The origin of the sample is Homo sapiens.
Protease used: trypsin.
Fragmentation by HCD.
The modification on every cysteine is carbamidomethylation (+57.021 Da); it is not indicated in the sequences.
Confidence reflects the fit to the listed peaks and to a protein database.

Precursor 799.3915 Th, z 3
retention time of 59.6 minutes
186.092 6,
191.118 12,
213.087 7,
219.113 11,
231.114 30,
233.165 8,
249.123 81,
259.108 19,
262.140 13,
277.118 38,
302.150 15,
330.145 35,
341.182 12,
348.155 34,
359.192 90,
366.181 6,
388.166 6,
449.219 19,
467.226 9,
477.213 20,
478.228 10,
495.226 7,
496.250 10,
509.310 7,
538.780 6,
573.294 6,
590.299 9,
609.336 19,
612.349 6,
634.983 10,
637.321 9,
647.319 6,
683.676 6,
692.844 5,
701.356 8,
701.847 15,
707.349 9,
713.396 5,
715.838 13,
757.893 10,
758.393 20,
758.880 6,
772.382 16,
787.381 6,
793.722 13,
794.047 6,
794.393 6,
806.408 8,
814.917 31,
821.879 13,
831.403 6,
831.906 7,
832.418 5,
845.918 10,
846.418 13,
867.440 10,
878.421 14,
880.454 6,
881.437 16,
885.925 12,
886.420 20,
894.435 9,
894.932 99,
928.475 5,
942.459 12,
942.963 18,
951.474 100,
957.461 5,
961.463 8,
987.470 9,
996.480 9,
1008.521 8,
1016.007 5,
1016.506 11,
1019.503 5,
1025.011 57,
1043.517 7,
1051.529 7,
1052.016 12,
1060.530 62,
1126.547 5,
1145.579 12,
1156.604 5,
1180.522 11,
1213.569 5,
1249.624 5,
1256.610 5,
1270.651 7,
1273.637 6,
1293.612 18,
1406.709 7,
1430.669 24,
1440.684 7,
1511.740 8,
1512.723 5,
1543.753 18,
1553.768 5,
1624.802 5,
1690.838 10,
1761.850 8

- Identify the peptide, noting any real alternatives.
  EFAFLCNLQQHQRDLHPDK, probability 99%

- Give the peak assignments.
  191.118: int. FA-CO
213.087: int. PD
219.113: int. FA
249.123: a2
259.108: b2-H2O
262.140: y2
277.118: b2
330.145: b3-H2O
341.182: y3-H2O
348.155: b3
359.192: y3
366.181: int. FAF
388.166: int. LCN
467.226: a4
477.213: b4-H2O
495.226: b4
496.250: y4
573.294: y9^2
590.299: b5-H2O
609.336: y5
637.321: y10^2
683.676: y16^3
692.844: y11-NH3^2
701.356: y11^2
707.349: y17^3
757.893: y12^2
793.722: parent-NH3^3
806.408: y13-NH3^2
814.917: y13^2
880.454: y7
885.925: y14-H2O^2
886.420: y14-NH3^2
894.932: y14^2
942.459: b15-NH3^2
942.963: y15-NH3^2
951.474: y15^2
1008.521: y8
1016.007: y16-H2O^2
1016.506: y16-NH3^2
1019.503: b16^2
1025.011: y16^2
1051.529: y17-H2O^2
1052.016: y17-NH3^2
1060.530: y17^2
1145.579: y9
1256.610: y10-NH3
1273.637: y10